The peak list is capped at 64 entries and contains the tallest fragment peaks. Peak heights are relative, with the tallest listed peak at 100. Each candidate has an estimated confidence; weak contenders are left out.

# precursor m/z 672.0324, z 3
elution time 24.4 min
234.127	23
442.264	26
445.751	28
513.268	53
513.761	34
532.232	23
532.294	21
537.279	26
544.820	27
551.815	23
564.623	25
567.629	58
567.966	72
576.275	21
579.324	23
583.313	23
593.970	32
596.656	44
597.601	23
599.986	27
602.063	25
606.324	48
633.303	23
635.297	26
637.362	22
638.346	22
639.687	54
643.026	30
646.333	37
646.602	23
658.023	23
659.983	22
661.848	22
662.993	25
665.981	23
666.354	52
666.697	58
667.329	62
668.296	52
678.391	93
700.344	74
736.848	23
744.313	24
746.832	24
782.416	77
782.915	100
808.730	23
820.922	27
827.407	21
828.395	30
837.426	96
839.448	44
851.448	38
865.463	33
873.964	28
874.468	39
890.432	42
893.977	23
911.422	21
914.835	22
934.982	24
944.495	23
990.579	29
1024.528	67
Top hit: SLLHGAVPSKPVQYYAQR
Probability: 90%
Alternatives: none in contention
Modifications: none
Elemental formula: C92H144N26O25
Calculated monoisotopic mass: 2013.0796 Da
Share of listed intensity explained: 27%
Specificity: one end was not made by the enzyme
Marked peaks: 537.279 = y4, 700.344 = y5 +Y, 828.395 = y6 +Q, 1024.528 = y8 +PV, 782.416 = y14²⁺, 643.026 = y17³⁺ +LLH, 579.324 = b6, 678.391 = b7 +V, 990.579 = b10 +PSK, 666.354 = parent-NH3³⁺, 637.362 = int PSKPVQ, 782.915 = y14²⁺ M+1

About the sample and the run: Origin (species): Flavobacterium sp. F52. Recorded for this sample: strain: DSM2064 (UW101); material: whole cells; medium: minimal A medium with glucose. Proteolysis was carried out with trypsin. Mass spectrometer used: Orbitrap Fusion.